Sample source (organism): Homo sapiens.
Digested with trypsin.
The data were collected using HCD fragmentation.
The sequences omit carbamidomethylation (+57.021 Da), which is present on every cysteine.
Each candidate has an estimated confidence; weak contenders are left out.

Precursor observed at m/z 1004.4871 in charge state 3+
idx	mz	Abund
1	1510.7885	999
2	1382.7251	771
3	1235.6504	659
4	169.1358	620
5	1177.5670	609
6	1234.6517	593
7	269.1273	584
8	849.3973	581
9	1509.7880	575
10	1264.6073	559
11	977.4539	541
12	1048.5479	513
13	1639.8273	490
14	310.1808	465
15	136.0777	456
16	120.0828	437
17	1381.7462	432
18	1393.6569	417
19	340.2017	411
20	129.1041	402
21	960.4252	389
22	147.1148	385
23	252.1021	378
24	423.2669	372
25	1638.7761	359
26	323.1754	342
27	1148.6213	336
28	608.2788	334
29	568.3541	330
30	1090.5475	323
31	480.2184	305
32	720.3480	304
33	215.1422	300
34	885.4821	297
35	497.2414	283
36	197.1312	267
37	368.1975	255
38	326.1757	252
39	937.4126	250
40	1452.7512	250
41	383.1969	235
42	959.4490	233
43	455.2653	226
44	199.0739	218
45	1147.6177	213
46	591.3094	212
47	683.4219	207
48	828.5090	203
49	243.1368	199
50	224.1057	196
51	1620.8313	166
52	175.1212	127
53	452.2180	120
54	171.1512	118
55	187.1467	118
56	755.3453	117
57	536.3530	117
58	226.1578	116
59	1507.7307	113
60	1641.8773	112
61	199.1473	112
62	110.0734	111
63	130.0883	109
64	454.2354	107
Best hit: [Acetyl]-DIMAEIYKNGPVEGAFSVYSDFLLYK - 90%
Modifications: acetylation on the N-terminus | Calculated mass: 3010.4674 Da | Mass error: -9.3 ppm | Observed mass: 3010.439 Da | Order not shown by the fragments: D1-G10, P11-E13, A15-F16, S20-D21
Identified fragments:
y13 13C	1510.7885
y10 13C	1235.6504
b10	1177.5670
y10	1234.6517
int. NGP	269.1273
y13	1509.7880
y8	1048.5479
y2	310.1808
immonium Y	136.0777
immonium F	120.0828
y1-H2O	129.1041
y1	147.1148
y3	423.2669
y7	885.4821
int. NGPV	368.1975
int. PVE	326.1757
y12	1452.7512
int. GPVE	383.1969
y9	1147.6177
y5	683.4219
a2	243.1368
y14-H2O	1620.8313
y4	536.3530
y1-NH3	130.0883
int. PVEGA	454.2354
Another precursor seems to contribute: VVAGQIFLDSEESELESSIQEEEDSLK/3 at m/z 1004.15, with b2 199.1473, b5 455.2653, b6 568.3541, y5 591.3094, y6 720.3480, b8 828.5090, y7 849.3973, y8 977.4539, y9 1090.5475, y11 1264.6073, y12 1393.6569